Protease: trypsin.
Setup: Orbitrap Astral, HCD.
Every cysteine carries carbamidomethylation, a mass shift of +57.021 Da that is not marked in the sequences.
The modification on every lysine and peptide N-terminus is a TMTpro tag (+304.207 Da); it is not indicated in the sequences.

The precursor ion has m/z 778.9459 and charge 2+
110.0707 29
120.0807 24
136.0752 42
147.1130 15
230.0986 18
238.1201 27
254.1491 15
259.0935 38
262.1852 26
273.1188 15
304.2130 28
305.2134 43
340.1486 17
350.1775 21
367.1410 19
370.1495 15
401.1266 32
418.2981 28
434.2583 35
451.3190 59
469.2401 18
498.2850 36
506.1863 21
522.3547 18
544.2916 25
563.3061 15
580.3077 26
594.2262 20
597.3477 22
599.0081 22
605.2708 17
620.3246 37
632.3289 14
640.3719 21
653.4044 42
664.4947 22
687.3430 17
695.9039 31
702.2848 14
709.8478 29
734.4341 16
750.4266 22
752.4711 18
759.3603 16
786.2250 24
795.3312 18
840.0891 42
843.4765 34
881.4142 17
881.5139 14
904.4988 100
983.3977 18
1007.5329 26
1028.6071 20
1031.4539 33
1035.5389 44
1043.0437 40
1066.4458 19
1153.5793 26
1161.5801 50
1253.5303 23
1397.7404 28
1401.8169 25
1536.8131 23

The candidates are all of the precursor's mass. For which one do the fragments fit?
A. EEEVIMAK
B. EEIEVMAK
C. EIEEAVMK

Answer: B, EEIEVMAK. Per candidate, the matched b and y ions number 7 for A, 9 for B and 4 for C.

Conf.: very strong
Annotated peaks:
305.2134: tag ion
434.2583: b1
451.3190: y1
522.3547: y2
563.3061: b2
653.4044: y3
752.4711: y4
881.5139: y5
904.4988: b5
1035.5389: b6